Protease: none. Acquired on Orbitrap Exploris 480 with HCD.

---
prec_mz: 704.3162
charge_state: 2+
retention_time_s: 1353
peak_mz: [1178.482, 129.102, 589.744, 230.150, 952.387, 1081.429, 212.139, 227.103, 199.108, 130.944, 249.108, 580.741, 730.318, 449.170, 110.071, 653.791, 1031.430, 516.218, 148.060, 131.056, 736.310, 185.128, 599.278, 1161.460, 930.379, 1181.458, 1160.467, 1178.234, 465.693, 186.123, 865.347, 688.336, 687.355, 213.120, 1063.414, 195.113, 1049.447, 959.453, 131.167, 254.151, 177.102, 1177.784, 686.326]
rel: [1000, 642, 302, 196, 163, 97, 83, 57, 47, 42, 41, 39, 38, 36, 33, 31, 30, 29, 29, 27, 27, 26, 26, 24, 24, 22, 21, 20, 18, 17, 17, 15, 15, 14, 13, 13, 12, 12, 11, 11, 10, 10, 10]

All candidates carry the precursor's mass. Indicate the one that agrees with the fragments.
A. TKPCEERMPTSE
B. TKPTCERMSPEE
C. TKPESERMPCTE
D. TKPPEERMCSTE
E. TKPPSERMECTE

Answer C: TKPESERMPCTE. Compare the matched b and y ions: 6 for A, 6 for B, 12 for C, 7 for D and 8 for E.

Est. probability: 99%
Fragment assignments: y1 148.06, internal PE-CO 199.11, b2-H2O 212.14, b2-NH3 213.12, internal PE 227.10, b2 230.15, y2 249.11, y4 449.17, y10-H2O++ 580.74, y10++ 589.74, internal PESER 599.28, y11++ 653.79, internal PESERM 730.32, y6 736.31, y7 865.35, y8 952.39, b8 959.45, y9-H2O 1063.41, y9 1081.43, y10-H2O 1160.47, y10-NH3 1161.46, y10 1178.48